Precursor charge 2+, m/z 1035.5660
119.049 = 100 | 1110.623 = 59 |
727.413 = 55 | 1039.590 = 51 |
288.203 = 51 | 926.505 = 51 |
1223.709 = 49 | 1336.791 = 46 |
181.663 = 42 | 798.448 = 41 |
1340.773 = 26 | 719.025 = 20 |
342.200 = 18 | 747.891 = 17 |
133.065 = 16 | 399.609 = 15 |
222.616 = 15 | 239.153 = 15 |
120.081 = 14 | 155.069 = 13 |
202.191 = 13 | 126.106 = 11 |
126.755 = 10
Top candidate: AEESAFVLLALQAPVAGDLR
Posterior probability: 0.90
PTMs: none
Error: +0.8 ppm
Share of listed intensity explained: 56%
Source protein: Phosphate-specific transport system accessory protein PhoU homolog 2 (phoU2, P9WI95)
Location: 59-78
Explained peaks:
119.049 = 100 none | 1110.623 = 59 y11 |
727.413 = 55 y7 | 1039.590 = 51 y10 |
288.203 = 51 y2 | 926.505 = 51 y9 |
1223.709 = 49 y12 | 1336.791 = 46 y13 |
181.663 = 42 none | 798.448 = 41 y8 |
1340.773 = 26 none | 719.025 = 20 none |
342.200 = 18 none | 747.891 = 17 none |
133.065 = 16 none | 399.609 = 15 none |
222.616 = 15 none | 239.153 = 15 none |
120.081 = 14 Imm-F | 155.069 = 13 none |
202.191 = 13 none | 126.106 = 11 none |
126.755 = 10 none

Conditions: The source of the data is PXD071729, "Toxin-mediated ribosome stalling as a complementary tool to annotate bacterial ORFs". Source species: Mycobacterium tuberculosis H37Rv. Proteolysis was carried out with trypsin. Spectra were acquired on Orbitrap Eclipse.